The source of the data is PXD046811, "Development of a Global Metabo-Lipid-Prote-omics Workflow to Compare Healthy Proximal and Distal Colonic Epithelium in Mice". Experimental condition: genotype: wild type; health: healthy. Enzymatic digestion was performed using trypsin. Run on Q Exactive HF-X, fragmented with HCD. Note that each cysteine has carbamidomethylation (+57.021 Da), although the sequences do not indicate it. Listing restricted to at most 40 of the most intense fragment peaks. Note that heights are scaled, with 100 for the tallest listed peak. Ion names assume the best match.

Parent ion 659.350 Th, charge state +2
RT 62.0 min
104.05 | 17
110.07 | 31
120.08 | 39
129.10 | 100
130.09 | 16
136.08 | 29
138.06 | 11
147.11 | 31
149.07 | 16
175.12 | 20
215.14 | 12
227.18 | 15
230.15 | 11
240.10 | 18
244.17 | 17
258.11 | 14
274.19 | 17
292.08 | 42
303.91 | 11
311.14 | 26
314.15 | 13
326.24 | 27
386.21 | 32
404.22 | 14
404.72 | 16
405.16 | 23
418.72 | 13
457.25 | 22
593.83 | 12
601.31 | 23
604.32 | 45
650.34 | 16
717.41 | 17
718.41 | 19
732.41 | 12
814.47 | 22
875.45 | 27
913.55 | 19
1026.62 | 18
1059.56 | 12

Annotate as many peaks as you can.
[(147.11, "y1 +K"), (244.17, "y2 +P"), (814.47, "y7"), (1026.62, "y9 +LV"), (593.83, "y10++ +C"), (292.08, "b2 +MC"), (405.16, "b3 +L"), (129.10, "y1-H2O"), (130.09, "y1-NH3"), (104.05, "imm. M")]

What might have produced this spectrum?
* MCLVEIEKAPK	99%